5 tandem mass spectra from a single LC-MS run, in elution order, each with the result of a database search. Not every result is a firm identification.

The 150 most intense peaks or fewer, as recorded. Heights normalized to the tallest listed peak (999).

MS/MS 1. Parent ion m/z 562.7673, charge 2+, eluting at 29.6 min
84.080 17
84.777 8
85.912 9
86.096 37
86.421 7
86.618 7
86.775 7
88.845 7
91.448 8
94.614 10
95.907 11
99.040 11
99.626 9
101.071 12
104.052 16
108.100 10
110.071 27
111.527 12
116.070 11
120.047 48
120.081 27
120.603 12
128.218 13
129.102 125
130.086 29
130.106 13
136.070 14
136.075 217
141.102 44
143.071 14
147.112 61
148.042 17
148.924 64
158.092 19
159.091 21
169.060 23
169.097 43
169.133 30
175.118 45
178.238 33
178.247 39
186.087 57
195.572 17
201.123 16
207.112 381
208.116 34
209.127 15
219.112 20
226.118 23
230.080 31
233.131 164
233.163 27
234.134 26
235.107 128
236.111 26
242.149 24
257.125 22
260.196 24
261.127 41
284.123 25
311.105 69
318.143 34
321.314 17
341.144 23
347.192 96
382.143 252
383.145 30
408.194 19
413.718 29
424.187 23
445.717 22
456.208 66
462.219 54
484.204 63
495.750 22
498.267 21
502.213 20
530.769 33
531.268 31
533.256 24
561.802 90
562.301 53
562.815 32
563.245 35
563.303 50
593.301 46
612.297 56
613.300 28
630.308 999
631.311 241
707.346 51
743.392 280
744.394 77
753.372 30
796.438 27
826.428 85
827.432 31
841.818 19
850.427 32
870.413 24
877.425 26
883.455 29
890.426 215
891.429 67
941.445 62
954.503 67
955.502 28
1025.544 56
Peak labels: 147.11 -> y1 +K | 347.19 -> y3 +GE(+14.02) | 462.22 -> y4 +D | 533.26 -> y5 +A | 630.31 -> y6 +P | 743.39 -> y7 +I | 890.43 -> y8 +M(+15.99) | 445.72 -> y8++ | 235.11 -> b2 +AY | 382.14 -> b3 +M(+15.99) | 129.10 -> y1-H2O | 130.09 -> y1-NH3 | 612.30 -> y6-H2O | 826.43 -> y8-CH4SO | 413.72 -> y8-CH4SO++ | 318.14 -> b3-CH4SO | 207.11 -> a2 | 530.77 -> precursor-CH4SO++ | 141.10 -> PA-CO internal | 169.10 -> PA internal | 233.13 -> M(+15.99)I-CO internal | 261.13 -> M(+15.99)I internal | 284.12 -> PAD internal | 311.11 -> YM(+15.99) internal | 341.14 -> PADG internal | 424.19 -> YM(+15.99)I internal | 484.20 -> PADGE(+14.02) internal | 84.08 -> K-NH3 immonium | 86.10 -> L/I immonium | 104.05 -> M immonium | 136.08 -> Y immonium | 130.11 -> y1-H2O isotope | 208.12 -> a2 isotope | 234.13 -> M(+15.99)I-CO internal isotope | 236.11 -> b2 isotope | 383.15 -> b3 isotope | 531.27 -> precursor-CH4SO++ isotope | 613.30 -> y6-H2O isotope | 631.31 -> y6 isotope | 744.39 -> y7 isotope | 827.43 -> y8-CH4SO isotope | 891.43 -> y8 isotope
Best candidate: AYM(+15.99)IPADGE(+14.02)K [85%]
Modifications: oxidation on M3 and methylation on E9 | Precursor mass error: -1.7 ppm | Measured neutral mass: 1123.520 Da

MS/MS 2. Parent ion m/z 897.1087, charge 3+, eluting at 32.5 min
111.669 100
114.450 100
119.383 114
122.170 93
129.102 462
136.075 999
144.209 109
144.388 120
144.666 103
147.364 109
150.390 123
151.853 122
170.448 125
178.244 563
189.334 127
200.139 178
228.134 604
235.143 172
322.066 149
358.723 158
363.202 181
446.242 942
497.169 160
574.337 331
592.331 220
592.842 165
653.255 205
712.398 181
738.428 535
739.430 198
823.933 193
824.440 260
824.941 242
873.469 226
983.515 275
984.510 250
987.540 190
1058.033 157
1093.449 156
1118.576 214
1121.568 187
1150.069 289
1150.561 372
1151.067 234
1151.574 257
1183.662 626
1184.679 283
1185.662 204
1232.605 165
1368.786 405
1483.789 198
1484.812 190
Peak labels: 446.24 -> y4 | 574.34 -> y5 +K | 987.54 -> y8 +YLH | 1183.66 -> y10 +PV | 592.33 -> y10++ | 1368.79 -> y12 +GK | 1483.79 -> y13 +N(+0.98) | 823.93 -> y14++ +Y | 873.47 -> y15++ +V | 983.52 -> y17++ +GY | 1121.57 -> y19++ +EM(+15.99) | 1150.07 -> y20++ +G | 228.13 -> b3 +GGI | 129.10 -> y1-H2O | 200.14 -> a3 | 497.17 -> YGEM(+15.99) internal | 738.43 -> PVYLHK internal | 136.08 -> Y immonium | 739.43 -> PVYLHK internal isotope | 824.44 -> y14++ isotope | 824.94 -> y14++ 2nd isotope | 1150.56 -> y20++ isotope | 1151.07 -> y20++ 2nd isotope | 1151.57 -> y20++ 3rd isotope
Best candidate: GGIYGEM(+15.99)GYVYN(+0.98)GKPVYLHKPMAK [50%]; GGLYGEM(+15.99)GYVYN(+0.98)GKPVYLHKPMAK [50%]
Measured neutral mass: 2688.304 Da

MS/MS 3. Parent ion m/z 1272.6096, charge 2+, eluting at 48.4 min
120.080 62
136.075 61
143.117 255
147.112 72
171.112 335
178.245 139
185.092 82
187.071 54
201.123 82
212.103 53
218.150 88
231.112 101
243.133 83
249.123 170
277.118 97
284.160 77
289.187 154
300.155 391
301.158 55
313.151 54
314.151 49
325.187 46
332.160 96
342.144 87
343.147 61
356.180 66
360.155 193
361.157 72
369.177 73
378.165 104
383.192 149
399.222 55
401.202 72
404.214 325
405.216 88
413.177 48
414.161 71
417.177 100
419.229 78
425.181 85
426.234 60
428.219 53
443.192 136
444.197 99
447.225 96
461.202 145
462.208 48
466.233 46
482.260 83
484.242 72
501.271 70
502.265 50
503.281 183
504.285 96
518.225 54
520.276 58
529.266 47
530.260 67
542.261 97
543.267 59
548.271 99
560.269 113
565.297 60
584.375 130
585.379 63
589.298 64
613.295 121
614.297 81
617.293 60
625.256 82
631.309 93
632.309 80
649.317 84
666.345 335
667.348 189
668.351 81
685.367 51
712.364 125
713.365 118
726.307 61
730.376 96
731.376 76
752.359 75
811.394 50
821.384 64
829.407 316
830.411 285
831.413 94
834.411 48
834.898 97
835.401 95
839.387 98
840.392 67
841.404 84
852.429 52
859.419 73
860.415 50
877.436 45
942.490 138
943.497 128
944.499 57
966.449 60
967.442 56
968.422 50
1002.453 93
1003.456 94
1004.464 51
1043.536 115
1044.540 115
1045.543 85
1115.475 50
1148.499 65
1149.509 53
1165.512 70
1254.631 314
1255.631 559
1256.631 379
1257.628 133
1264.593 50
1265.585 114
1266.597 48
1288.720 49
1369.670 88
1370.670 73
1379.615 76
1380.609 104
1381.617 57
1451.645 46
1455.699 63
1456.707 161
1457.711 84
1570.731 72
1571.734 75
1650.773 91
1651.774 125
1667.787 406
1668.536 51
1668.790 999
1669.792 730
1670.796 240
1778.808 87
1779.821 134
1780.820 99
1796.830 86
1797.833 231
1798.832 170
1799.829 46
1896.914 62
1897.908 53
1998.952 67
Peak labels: 147.11 -> y1 +K | 218.15 -> y2 +A | 289.19 -> y3 +A | 404.21 -> y4 +D | 503.28 -> y5 +V | 666.35 -> y6 +Y | 829.41 -> y7 +Y | 942.49 -> y8 +L | 1043.54 -> y9 +T | 1369.67 -> y12 +NPN(+0.98) | 1570.73 -> y14 +NS | 1667.79 -> y15 +P | 1796.83 -> y16 +E | 171.11 -> b2 +GI | 300.16 -> b3 +E | 447.23 -> b4 +F | 548.27 -> b5 +T | 649.32 -> b6 +T | 877.44 -> b8 +VE | 201.12 -> y2-NH3 | 811.39 -> y7-H2O | 1650.77 -> y15-NH3 | 1778.81 -> y16-H2O | 530.26 -> b5-H2O | 631.31 -> b6-H2O | 730.38 -> b7-H2O | 859.42 -> b8-H2O | 143.12 -> a2 | 419.23 -> a4 | 520.28 -> a5 | 187.07 -> DA internal | 212.10 -> PN internal | 231.11 -> FT-H2O internal | 243.13 -> IE internal | 249.12 -> FT internal | 277.12 -> EF internal | 360.16 -> EFT-H2O internal | 378.17 -> EFT internal | 413.18 -> PNSN internal | 414.16 -> SNPN(+0.98) internal | 625.26 -> PNSNPN(+0.98) internal | 120.08 -> F immonium | 136.08 -> Y immonium | 301.16 -> b3 isotope | 361.16 -> EFT-H2O internal isotope | 405.22 -> y4 isotope | 504.29 -> y5 isotope | 667.35 -> y6 isotope | 668.35 -> y6 2nd isotope | 731.38 -> b7-H2O isotope | 830.41 -> y7 isotope | 831.41 -> y7 2nd isotope | 860.42 -> b8-H2O isotope | 943.50 -> y8 isotope | 944.50 -> y8 2nd isotope | 1044.54 -> y9 isotope | 1045.54 -> y9 2nd isotope | 1370.67 -> y12 isotope | 1571.73 -> y14 isotope | 1651.77 -> y15-NH3 isotope | 1779.82 -> y16-H2O isotope | 1780.82 -> y16-H2O 2nd isotope
Best candidate: GIEFTTVEPNSNPN(+0.98)TLYYVDAAK [55%]; GIEFTTVEPNSN(+0.98)PNTLYYVDAAK [35%]
Measured neutral mass: 2543.205 Da

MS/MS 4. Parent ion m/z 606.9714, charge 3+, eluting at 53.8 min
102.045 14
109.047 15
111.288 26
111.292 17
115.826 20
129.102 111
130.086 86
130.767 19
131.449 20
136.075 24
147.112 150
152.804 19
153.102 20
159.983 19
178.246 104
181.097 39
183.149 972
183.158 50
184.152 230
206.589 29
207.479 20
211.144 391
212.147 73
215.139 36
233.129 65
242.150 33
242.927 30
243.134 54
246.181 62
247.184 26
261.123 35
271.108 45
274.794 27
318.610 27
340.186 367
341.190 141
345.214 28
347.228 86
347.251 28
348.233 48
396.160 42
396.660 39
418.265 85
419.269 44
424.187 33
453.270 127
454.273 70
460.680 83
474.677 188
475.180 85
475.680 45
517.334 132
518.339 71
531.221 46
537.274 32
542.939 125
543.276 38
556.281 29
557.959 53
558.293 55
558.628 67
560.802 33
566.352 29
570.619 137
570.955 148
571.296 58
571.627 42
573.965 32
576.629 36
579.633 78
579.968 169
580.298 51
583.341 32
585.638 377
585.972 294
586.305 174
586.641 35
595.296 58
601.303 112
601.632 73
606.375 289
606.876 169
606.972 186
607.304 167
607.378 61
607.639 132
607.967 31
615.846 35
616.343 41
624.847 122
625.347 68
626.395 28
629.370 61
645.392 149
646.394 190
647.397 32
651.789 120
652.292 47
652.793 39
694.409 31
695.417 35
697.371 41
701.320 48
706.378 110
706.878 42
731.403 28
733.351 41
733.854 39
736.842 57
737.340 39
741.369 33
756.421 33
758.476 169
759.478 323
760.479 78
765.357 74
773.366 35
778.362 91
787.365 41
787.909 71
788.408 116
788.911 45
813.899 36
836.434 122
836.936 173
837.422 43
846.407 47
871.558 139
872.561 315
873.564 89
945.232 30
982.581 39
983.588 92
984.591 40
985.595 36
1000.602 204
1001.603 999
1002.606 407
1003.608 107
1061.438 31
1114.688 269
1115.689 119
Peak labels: 147.11 -> y1 +K | 246.18 -> y2 +V | 347.23 -> y3 +T | 418.27 -> y4 +A | 517.33 -> y5 +V | 645.39 -> y6 +Q | 758.48 -> y7 +L | 871.56 -> y8 +L | 624.85 -> y11++ +PIE(+37.95) | 706.38 -> y12++ +Y | 787.91 -> y13++ +Y | 836.43 -> y14++ +P | 557.96 -> y14+++ | 1061.44 -> b8 | 129.10 -> y1-H2O | 130.09 -> y1-NH3 | 615.85 -> y11-H2O++ | 697.37 -> y12-H2O++ | 181.10 -> b2-CH4SO | 585.64 -> precursor-CH4SO+++ | 606.97 -> precursor+++ | 136.08 -> Y immonium | 419.27 -> y4 isotope | 518.34 -> y5 isotope | 558.29 -> y14+++ isotope | 558.63 -> y14+++ 2nd isotope | 585.97 -> precursor-CH4SO+++ isotope | 586.31 -> precursor-CH4SO+++ 2nd isotope | 586.64 -> precursor-CH4SO+++ 3rd isotope | 607.30 -> precursor+++ isotope | 607.64 -> precursor+++ 2nd isotope | 616.34 -> y11-H2O++ isotope | 625.35 -> y11++ isotope | 706.88 -> y12++ isotope | 788.41 -> y13++ isotope | 788.91 -> y13++ 2nd isotope | 836.94 -> y14++ isotope
Best candidate: M(+15.99)PYYPIELLQVATVK plus a calcium ion in place of two protons (+37.947 Da), site not determined [45%]; M(+15.99)PYYPLELLQVATVK with a calcium ion in place of two protons (+37.947 Da); the site is not settled [45%]
Measured neutral mass: 1817.892 Da

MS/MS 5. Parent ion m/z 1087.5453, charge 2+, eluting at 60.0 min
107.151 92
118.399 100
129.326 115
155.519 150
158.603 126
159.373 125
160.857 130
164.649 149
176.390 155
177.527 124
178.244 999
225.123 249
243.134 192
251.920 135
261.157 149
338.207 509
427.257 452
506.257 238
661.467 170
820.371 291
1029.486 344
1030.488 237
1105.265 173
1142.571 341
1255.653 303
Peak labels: 261.16 -> y2 +NK | 506.26 -> y5 +SGT | 1029.49 -> y10 | 1142.57 -> y11 +L | 1255.65 -> y12 +L | 243.13 -> b2 +(+42.01)-VT | 427.26 -> b4 +LA | 820.37 -> b7 +YDD | 225.12 -> b2-H2O | 338.21 -> b3-H2O | 1030.49 -> y10 isotope
Best candidate: (+42.01)-VTLAYDDVLLSSSYVSGTNK [40%]
Measured neutral mass: 2173.076 Da

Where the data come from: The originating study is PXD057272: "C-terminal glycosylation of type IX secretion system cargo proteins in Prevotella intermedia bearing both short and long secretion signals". Organism: Prevotella intermedia ATCC 25611 = DSM 20706. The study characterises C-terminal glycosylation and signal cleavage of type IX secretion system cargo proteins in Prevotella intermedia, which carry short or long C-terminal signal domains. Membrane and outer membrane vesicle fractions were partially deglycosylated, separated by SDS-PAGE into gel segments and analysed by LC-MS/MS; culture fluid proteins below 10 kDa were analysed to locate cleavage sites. Experimental condition: strain: ATCC 25611; medium: brain-heart infusion and tryptic soy broth with hemin, vitamin K and cysteine; time: 24 h growth. Digested with trypsin. The peptide ions were fragmented by HCD; the mass spectrometer was Orbitrap Fusion Lumos.